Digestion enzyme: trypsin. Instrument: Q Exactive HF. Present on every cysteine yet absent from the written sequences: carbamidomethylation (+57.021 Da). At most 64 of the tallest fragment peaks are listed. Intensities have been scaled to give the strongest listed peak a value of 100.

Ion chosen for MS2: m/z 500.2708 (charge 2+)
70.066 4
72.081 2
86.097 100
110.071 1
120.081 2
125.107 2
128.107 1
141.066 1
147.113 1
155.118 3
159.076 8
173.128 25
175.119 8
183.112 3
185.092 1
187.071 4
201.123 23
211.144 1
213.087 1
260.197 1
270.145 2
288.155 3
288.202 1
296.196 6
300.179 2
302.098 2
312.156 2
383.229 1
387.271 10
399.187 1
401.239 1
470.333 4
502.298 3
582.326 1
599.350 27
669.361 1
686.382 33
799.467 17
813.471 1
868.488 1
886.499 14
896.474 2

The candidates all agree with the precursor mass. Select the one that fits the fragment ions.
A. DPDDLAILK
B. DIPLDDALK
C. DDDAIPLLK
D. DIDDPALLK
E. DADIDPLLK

Choice E (DADIDPLLK). The b and y ions that match come to 3 for A, 2 for B, 3 for C, 2 for D and 6 for E.

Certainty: secure
Peak annotations:
| m/z | ion |
|---|---|
| 70.07 | Imm-P |
| 86.10 | Imm-L/I |
| 147.11 | y1 |
| 159.08 | a2 |
| 187.07 | b2 |
| 260.20 | y2 |
| 302.10 | b3 |
| 470.33 | y4 |
| 813.47 | y7 |